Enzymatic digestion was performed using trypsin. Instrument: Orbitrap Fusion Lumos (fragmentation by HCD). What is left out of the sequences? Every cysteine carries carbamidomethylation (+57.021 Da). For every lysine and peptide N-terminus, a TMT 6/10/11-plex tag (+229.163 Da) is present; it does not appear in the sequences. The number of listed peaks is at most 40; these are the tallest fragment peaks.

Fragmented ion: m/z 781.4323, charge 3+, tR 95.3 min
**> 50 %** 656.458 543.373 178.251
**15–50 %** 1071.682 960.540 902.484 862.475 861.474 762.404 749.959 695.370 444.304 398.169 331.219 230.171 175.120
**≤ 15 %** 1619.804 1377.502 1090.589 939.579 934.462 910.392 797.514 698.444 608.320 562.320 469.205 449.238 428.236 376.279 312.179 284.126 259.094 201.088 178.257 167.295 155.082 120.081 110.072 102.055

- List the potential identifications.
  TLVLPGENAEEVVAELHHR - 99%

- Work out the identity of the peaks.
  m/z 656.458: b4
m/z 543.373: b3
m/z 230.171: tag ion
m/z 444.304: b2
m/z 762.404: y6
m/z 175.120: y1
m/z 861.474: y7
m/z 398.169: int PGEN
m/z 960.540: y8
m/z 331.219: b1
m/z 562.320: y4
m/z 449.238: y3
m/z 284.126: int PGE
m/z 110.072: immonium H
m/z 939.579: b7
m/z 155.082: int PG
m/z 259.094: int EE
m/z 201.088: int AE
m/z 102.055: immonium E
m/z 469.205: int PGENA
m/z 312.179: y2

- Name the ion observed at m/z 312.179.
  Ion: y2. m/z: 312.179. Corresponds to the last 2 residues (HR), charge 1+.

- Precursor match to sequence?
  The error is +6.7 ppm relative to the theoretical m/z of 781.4270.

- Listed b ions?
  b1, b2, b3, b4 and b7.

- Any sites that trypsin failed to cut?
  Missed cleavages: none.